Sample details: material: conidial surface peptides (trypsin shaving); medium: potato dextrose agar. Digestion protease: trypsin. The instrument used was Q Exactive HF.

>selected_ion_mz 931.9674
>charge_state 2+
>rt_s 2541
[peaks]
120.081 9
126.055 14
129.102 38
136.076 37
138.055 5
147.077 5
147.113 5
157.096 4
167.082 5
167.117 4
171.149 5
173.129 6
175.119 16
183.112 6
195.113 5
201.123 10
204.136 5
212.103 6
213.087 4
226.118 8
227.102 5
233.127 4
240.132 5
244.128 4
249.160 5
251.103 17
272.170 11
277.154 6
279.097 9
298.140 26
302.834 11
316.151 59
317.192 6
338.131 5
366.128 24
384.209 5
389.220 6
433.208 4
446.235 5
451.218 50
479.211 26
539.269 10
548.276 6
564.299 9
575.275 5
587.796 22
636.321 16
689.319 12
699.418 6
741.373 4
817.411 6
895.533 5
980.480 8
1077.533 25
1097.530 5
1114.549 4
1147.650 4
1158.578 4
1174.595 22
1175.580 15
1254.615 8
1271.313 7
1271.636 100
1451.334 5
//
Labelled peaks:
y1 +R: 175.119
y3 +AA: 317.192
y4 +E: 446.235
y5 +E: 575.275
y6 +N: 689.319
y7 +K: 817.411
y8 +Y: 980.480
y9 +P: 1077.533
y9^2: 539.269
y10^2 +P: 587.796
y11 +P: 1271.636
y11^2: 636.321
b2 +LS: 201.123
b3 +D: 316.151
b4 +Y: 479.211
b10: 1174.595
y11-17: 1254.615
b2-18: 183.112
b3-18: 298.140
a2: 173.129
a4: 451.218
internal-PP-28: 167.117
internal-PP: 195.113
internal-YI-28: 249.160
internal-DY-28: 251.103
internal-YI: 277.154
internal-DY: 279.097
internal-SDY: 366.128
internal-PYK: 389.220
imm(Y): 136.076
ID: LSDYIPPPYKNEEAAR (almost certain, 99%)
Monoisotopic mass: 1861.9210 Da
Precursor mass error: -0.4 ppm
Bonds covered: 13 of 15
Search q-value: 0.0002
Observed mass: 1861.920 Da
Order not shown by the fragments: L1-S2